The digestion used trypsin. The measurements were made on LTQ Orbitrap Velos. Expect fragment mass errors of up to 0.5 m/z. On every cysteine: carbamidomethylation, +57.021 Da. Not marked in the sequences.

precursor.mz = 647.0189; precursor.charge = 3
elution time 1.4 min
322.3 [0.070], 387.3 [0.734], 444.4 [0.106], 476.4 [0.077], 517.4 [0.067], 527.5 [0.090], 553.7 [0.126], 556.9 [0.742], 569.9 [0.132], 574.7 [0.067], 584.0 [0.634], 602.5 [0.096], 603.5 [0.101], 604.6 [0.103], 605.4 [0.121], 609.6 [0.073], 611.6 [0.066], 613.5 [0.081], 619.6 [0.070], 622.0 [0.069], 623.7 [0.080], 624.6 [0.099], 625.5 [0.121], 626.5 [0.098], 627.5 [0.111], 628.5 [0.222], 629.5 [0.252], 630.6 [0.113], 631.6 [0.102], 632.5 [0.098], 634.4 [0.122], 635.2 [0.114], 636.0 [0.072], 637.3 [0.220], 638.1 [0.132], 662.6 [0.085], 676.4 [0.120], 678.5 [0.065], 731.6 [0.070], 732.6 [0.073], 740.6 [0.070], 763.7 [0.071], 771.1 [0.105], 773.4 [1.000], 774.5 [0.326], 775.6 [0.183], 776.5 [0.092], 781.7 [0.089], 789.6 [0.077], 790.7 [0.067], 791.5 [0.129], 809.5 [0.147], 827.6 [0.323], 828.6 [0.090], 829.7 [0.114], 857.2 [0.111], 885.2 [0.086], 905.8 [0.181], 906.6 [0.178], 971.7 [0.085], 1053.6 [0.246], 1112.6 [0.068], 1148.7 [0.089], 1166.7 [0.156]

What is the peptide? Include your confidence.
IIAESISLPEIPAEVMAR 0.99

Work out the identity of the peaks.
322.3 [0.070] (unassigned), 387.3 [0.734] (y_7²⁺), 444.4 [0.106] (unassigned), 476.4 [0.077] (y_4), 517.4 [0.067] (unassigned), 527.5 [0.090] (b_10²⁺), 553.7 [0.126] (unassigned), 556.9 [0.742] (y_10²⁺), 569.9 [0.132] (unassigned), 574.7 [0.067] (unassigned), 584.0 [0.634] (b_11²⁺), 602.5 [0.096] (unassigned), 603.5 [0.101] (unassigned), 604.6 [0.103] (unassigned), 605.4 [0.121] (y_5), 609.6 [0.073] (unassigned), 611.6 [0.066] (unassigned), 613.5 [0.081] (y_11²⁺), 619.6 [0.070] (unassigned), 622.0 [0.069] (unassigned), 623.7 [0.080] (unassigned), 624.6 [0.099] (unassigned), 625.5 [0.121] (unassigned), 626.5 [0.098] (unassigned), 627.5 [0.111] (b_6), 628.5 [0.222] (unassigned), 629.5 [0.252] (unassigned), 630.6 [0.113] (unassigned), 631.6 [0.102] (unassigned), 632.5 [0.098] (unassigned), 634.4 [0.122] (unassigned), 635.2 [0.114] (unassigned), 636.0 [0.072] (unassigned), 637.3 [0.220] (unassigned), 638.1 [0.132] (unassigned), 662.6 [0.085] (unassigned), 676.4 [0.120] (y_6), 678.5 [0.065] (unassigned), 731.6 [0.070] (unassigned), 732.6 [0.073] (b_14²⁺), 740.6 [0.070] (unassigned), 763.7 [0.071] (unassigned), 771.1 [0.105] (unassigned), 773.4 [1.000] (y_7), 774.5 [0.326] (y_7 isotope), 775.6 [0.183] (unassigned), 776.5 [0.092] (unassigned), 781.7 [0.089] (unassigned), 789.6 [0.077] (unassigned), 790.7 [0.067] (unassigned), 791.5 [0.129] (unassigned), 809.5 [0.147] (b_8-H2O), 827.6 [0.323] (b_8), 828.6 [0.090] (b_8 isotope), 829.7 [0.114] (unassigned), 857.2 [0.111] (y_16²⁺), 885.2 [0.086] (unassigned), 905.8 [0.181] (unassigned), 906.6 [0.178] (unassigned), 971.7 [0.085] (unassigned), 1053.6 [0.246] (b_10), 1112.6 [0.068] (y_10), 1148.7 [0.089] (b_11-H2O), 1166.7 [0.156] (b_11)

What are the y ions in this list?
y4, y5, y6, y7, y10, y11 and y16.